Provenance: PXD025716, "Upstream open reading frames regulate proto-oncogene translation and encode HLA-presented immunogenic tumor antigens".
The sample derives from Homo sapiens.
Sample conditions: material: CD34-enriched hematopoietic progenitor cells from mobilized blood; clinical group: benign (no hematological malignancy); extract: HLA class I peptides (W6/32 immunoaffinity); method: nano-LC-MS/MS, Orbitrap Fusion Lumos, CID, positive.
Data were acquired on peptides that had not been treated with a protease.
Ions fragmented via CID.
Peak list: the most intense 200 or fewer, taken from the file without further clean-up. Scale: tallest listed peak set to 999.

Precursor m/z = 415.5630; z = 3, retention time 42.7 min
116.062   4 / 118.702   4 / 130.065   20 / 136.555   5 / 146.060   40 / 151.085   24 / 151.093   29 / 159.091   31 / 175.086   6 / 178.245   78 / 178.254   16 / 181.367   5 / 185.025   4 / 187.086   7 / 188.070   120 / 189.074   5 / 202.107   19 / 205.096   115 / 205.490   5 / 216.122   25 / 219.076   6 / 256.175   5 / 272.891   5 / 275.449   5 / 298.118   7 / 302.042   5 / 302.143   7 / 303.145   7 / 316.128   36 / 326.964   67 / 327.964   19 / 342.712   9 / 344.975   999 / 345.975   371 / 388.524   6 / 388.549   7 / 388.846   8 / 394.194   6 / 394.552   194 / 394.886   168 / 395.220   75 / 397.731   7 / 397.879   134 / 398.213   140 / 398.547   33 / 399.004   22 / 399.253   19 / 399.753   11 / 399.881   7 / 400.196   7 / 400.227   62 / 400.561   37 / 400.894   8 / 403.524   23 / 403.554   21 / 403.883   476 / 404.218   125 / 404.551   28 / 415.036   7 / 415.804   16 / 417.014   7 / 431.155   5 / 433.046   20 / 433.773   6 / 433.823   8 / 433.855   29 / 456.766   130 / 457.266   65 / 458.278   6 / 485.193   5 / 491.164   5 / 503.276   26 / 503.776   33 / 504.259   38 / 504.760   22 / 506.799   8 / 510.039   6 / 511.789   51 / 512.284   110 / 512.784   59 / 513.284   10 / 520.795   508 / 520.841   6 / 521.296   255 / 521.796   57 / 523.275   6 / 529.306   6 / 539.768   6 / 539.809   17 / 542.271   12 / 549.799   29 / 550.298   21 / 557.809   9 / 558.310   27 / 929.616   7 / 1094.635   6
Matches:
1. RVKSVNLDQW (prob. 90%)
Theoretical neutral mass: 1243.6673 Da; Mass error: -0.1 ppm; Bond coverage: 5 of 9; Observed mass: 1243.667 Da; Order not shown by the fragments: R1-V2, K3-N6
Peak assignments: W immonium = 159.091, y1-H2O = 187.086, y1 = 205.096, b2 = 256.175, y2-NH3 = 316.128, b6++ = 342.712, b7++ = 399.253, b7++ 13C = 399.753, y3-NH3 = 431.155, b8++ = 456.766, b8++ 13C = 457.266, b9-H2O++ = 511.789, b9-NH3++ = 512.284, b9-NH3++ 13C = 512.784, b9-NH3++ 13C2 = 513.284, b9++ = 520.795, b9++ 13C = 521.296, b9++ 13C2 = 521.796